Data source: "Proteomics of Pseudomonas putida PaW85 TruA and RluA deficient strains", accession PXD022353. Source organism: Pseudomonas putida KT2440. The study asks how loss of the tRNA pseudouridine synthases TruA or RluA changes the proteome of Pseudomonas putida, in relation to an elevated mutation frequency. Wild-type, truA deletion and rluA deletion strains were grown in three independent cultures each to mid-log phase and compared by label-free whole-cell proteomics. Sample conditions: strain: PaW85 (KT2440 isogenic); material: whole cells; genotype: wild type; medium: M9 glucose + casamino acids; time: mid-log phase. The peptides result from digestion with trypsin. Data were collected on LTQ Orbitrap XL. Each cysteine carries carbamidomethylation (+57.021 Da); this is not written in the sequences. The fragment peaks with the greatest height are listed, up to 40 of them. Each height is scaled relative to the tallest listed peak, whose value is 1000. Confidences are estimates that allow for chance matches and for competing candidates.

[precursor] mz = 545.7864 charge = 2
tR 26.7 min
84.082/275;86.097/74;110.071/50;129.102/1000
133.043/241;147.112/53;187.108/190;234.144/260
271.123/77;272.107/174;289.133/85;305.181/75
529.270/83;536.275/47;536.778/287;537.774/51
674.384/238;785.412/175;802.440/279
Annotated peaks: imm K-NH3 (84.082), imm L/I (86.097), y1-H2O (129.102), a1 (133.043), y1 (147.112), y2 (234.144), b2-H2O (271.123), b2-NH3 (272.107), b2 (289.133), y3 (305.181), prec-H2O 2+ (536.778), y7 (674.384), y8-NH3 (785.412), y8 (802.440)
Proposed peptide: CKQAGQLASK
Confidence: secure
Mods: only the fixed ones
Chemical formula: C44H79N15O15S
Monoisotopic mass: 1089.5601 Da
Precursor mass error: -1.7 ppm
Explained intensity: 89%
Bond coverage: 5 of 9
Measured neutral mass: 1089.558 Da
Order not fixed by the main ion series: C1-K2, A4-L7